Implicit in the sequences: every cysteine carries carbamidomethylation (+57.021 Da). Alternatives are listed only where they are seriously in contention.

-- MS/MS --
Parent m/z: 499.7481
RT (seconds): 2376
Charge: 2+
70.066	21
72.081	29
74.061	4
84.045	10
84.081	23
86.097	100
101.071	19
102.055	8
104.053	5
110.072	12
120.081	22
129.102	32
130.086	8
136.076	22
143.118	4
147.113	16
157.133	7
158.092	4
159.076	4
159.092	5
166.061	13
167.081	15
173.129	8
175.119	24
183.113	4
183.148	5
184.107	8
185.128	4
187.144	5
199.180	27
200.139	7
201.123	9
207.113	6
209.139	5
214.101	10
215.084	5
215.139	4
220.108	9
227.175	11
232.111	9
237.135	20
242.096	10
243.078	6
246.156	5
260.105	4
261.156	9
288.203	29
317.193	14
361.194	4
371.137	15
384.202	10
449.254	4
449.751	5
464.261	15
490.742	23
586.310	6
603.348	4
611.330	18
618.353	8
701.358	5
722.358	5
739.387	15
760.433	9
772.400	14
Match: QMQFFAAR
Confidence: 0.99
Next best: nothing close
PTMs: none | Precursor neutral mass: 997.482 Da | Order not fixed by the main ion series: Q1-M2
Peak annotations: y1 at 175.119, p-18^2 at 490.742, imm F at 120.081, a1 at 101.071, y5 at 611.330, y4 at 464.261, y6 at 739.387, b3-17 at 371.137, y3 at 317.193, b2-18 at 242.096, imm Q-17 at 84.045, a2 at 232.111, b2-17 at 243.078, imm M at 104.053, y6-17 at 722.358, y2 at 246.156, b2 at 260.105, y1-17 at 158.092

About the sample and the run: Enzymatic digestion was performed using trypsin.